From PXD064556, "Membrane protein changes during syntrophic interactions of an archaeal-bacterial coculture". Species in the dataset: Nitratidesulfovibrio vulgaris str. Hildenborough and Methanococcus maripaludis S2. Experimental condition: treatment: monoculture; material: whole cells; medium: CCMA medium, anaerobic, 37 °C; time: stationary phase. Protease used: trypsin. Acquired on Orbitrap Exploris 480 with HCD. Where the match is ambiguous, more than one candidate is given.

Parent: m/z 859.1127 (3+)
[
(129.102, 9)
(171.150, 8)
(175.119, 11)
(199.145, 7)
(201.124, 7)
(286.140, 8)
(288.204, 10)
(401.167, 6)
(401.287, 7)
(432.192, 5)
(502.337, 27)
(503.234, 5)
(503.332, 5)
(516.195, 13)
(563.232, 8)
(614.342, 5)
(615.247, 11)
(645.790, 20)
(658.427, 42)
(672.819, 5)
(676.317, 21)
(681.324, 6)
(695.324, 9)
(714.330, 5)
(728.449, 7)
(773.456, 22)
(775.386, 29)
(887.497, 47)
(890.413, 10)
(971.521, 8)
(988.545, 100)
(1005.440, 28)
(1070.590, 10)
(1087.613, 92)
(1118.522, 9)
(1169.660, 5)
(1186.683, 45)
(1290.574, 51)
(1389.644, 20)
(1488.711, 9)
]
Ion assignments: 175.119 = y1, 288.204 = y2, 401.287 = y3, 502.337 = y4, 658.427 = y6, 773.456 = y7, 887.497 = y8, 988.545 = y9, 1087.613 = y10, 1186.683 = y11, 432.192 = b4, 563.232 = b5, 676.317 = b6, 775.386 = b7, 890.413 = b8, 1005.440 = b9, 1118.522 = b10, 1290.574 = b12, 645.790 = b12^2, 1389.644 = b13, 695.324 = b13^2, 1488.711 = b14, 971.521 = y9-17, 1070.590 = y10-17, 1169.660 = y11-17, 171.150 = internal-VV-28, 199.145 = internal-VV, 201.124 = internal-VT, 286.140 = internal-DLG, 401.167 = internal-DDLG
Suggested sequence: GMDKMLVDDLGDVVVTNDGVTILR - confident
PTMs: none
Calculated monoisotopic mass: 2574.3033 Da
Precursor error: +5.0 ppm
Share of listed intensity explained: 90%
Neutral mass: 2574.316 Da
Stretches of unproven order: G1-K4, G11-D12, G19-V20